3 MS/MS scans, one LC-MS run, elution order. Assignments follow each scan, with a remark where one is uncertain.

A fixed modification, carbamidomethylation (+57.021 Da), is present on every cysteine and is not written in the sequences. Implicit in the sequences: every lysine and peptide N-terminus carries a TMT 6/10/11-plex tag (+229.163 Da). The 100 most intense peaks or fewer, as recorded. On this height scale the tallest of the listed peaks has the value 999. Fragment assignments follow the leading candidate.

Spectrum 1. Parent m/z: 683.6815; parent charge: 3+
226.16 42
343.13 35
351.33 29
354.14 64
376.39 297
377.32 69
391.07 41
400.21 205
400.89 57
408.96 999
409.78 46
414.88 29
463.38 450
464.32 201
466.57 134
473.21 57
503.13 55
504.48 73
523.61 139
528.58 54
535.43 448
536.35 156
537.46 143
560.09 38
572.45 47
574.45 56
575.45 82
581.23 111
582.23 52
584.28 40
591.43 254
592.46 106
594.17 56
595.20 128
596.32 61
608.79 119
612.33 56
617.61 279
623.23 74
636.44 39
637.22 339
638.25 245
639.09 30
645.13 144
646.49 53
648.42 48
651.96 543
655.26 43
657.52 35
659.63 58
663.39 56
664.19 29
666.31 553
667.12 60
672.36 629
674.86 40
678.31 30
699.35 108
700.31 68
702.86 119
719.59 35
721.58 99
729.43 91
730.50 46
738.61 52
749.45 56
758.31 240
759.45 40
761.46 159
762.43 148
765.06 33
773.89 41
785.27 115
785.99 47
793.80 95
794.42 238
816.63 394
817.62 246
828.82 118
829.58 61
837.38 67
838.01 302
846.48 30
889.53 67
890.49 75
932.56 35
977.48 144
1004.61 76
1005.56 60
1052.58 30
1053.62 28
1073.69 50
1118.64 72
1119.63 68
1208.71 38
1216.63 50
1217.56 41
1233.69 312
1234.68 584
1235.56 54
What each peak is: 376.39 = y1, 377.32 = y1 isotope, 408.96 = y5++, 463.38 = y2, 466.57 = y6++, 523.61 = y7++, 535.43 = b3, 536.35 = b3 isotope, 574.45 = y3-NH3, 581.23 = y8++, 591.43 = y3, 592.46 = y3 isotope, 617.61 = b9++, 645.13 = y9++, 666.31 = b10++, 719.59 = y4, 758.31 = y11++, 761.46 = b5, 793.80 = y12++ or b12++, 816.63 = y5, 817.62 = y5 isotope, 889.53 = b6, 1004.61 = b7, 1005.56 = b7 isotope, 1118.64 = b8, 1233.69 = b9
Peptide: YAAPEQN[Deamidated]NDPQQSK - 0.70 / YAAPEQ[Deamidated]NNDPQQSK - 0.20 / YAAPEQNN[Deamidated]DPQQSK - 0.10
The doubt is over which residue is modified.

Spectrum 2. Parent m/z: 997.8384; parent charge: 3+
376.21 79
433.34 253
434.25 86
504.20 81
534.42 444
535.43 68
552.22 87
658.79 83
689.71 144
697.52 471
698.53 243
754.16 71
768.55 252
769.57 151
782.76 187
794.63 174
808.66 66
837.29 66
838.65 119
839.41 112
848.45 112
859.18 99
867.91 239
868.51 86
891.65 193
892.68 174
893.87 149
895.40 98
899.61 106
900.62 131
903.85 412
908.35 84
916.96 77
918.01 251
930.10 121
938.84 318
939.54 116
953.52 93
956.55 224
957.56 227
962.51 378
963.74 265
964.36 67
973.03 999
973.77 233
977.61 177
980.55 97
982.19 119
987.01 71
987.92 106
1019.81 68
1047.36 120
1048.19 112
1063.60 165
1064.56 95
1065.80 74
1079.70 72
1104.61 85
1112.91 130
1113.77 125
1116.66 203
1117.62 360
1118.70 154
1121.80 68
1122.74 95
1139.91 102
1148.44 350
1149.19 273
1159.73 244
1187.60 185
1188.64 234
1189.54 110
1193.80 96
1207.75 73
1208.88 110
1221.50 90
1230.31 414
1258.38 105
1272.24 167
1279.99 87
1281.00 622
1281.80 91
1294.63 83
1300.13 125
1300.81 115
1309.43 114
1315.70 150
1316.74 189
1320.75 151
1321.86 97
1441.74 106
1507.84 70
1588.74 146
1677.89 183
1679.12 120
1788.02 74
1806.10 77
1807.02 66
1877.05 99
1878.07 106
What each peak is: 433.34 = y2, 434.25 = y2 isotope, 534.42 = y3, 535.43 = y3 isotope, 697.52 = y4, 698.53 = y4 isotope, 754.16 = b13++, 768.55 = y5, 769.57 = y5 isotope, 782.76 = b14++, 899.61 = y6, 938.84 = b18++, 939.54 = y7-NH3, 956.55 = y7, 1047.36 = b20++, 1104.61 = b9-NH3, 1112.91 = b21++, 1116.66 = y8, 1121.80 = b9, 1148.44 = b22++, 1187.60 = y9, 1315.70 = y11, 1788.02 = b17-NH3
Peptide: Q[Deamidated]AFTDVATGSLGQGLGAACGMAYTGK - 0.50 / QAFTDVATGSLGQ[Deamidated]GLGAACGMAYTGK - 0.40
The doubt is over which residue is modified.

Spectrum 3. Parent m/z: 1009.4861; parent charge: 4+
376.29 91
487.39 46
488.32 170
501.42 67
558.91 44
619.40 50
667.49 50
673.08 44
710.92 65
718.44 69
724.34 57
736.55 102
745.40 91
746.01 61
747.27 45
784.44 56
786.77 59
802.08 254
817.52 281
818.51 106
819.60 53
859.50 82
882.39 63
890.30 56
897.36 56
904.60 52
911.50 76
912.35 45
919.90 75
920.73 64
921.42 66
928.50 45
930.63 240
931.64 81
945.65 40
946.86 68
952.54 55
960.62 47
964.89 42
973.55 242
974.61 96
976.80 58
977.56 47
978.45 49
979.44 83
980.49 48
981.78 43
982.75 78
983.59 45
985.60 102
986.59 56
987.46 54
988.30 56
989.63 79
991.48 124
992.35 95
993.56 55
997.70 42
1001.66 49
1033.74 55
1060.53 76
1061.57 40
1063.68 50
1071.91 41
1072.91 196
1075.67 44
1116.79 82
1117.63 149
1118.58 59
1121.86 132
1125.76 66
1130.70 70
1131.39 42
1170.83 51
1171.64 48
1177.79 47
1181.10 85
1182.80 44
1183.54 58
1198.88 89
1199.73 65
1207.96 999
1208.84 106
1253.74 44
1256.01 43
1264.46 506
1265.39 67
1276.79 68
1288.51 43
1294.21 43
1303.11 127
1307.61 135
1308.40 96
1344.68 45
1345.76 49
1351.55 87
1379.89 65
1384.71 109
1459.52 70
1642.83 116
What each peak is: 488.32 = y4, 619.40 = y5, 718.44 = b5, 817.52 = b6, 818.51 = b6 isotope, 859.50 = y7-NH3 or b15-H2O++, 930.63 = b7, 931.64 = b7 isotope, 973.55 = y8, 974.61 = y8 isotope, 1001.66 = b8, 1060.53 = y9, 1061.57 = y9 isotope, 1116.79 = b9, 1117.63 = y10, 1118.58 = y10 isotope, 1121.86 = y22++, 1198.88 = y24-H2O++, 1207.96 = y24++, 1264.46 = y25++, 1276.79 = b10, 1307.61 = y26++, 1344.68 = y12, 1345.76 = b26++, 1351.55 = y27++, 1379.89 = y28++
Peptide: SACLGVLADCGSSIN[Deamidated]GVAVGAADNSINLGSPEQMPSER via the M+1 peak - 0.40 / SACLGVLADCGSSINGVAVGAADN[Deamidated]SINLGSPEQMPSER via the M+1 peak - 0.25 / SACLGVLADCGSSINGVAVGAADNSIN[Deamidated]LGSPEQMPSER via the M+1 peak - 0.20

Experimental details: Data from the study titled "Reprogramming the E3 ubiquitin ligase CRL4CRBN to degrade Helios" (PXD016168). This one is from Homo sapiens. Urea lysis, reduction/alkylation, methanol/chloroform precipitation, LysC/trypsin digestion, TMT 11-plex labelling, high-pH reversed-phase fractionation into 24 pooled fractions; nanoLC 190 min gradient on Orbitrap Fusion Lumos. The sample: run type: fraction series; strain: Jurkat; material: cells; health: T-cell acute lymphoblastic leukemia cell line; time: 4 hours; tmt channels: vehicle (DMSO) x3, ALV1 1 µM, ALV2 1 µM; fraction: 18. Proteolytic enzyme: trypsin. How were the spectra acquired? On Orbitrap Fusion Lumos, using CID. Fragment m/z values are accurate only to about 0.5.